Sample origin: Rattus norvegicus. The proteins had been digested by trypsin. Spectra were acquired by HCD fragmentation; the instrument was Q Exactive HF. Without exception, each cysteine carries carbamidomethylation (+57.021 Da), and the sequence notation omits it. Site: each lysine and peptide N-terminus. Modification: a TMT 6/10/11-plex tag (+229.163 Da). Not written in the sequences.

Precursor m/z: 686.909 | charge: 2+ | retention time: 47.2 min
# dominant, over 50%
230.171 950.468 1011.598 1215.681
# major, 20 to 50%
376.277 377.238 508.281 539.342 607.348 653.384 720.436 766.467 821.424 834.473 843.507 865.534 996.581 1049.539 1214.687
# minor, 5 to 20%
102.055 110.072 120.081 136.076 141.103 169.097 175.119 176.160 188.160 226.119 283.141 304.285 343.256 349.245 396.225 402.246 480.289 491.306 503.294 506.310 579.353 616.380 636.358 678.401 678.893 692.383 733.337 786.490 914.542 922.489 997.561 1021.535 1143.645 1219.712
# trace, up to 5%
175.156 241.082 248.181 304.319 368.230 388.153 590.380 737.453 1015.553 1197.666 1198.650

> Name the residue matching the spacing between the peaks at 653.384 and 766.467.
The spacing comes out at 113.083. That corresponds to leucine or isoleucine (L/I), residue mass 113.084.

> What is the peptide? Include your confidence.
FMVLNYK - 99%

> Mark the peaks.
120.081 imm(F)
136.076 imm(Y)
230.171 tag ion
349.245 a1
376.277 y1
377.238 b1
480.289 a2
508.281 b2
539.342 y2
579.353 a3
607.348 b3
636.358 y3-17
653.384 y3
678.401 precursor-17^2
720.436 b4
766.467 y4
834.473 b5
865.534 y5
996.581 y6
Probably mixed in: LYGEEEVPAGGIITGIGR/3 at m/z 687.38, with y1 175.119, y4 402.246, y5 503.294, y6 616.380, b4 692.383, y8 786.490, b5 821.424, y9 843.507, y10 914.542, b6 950.468, y11 1011.598, b7 1049.539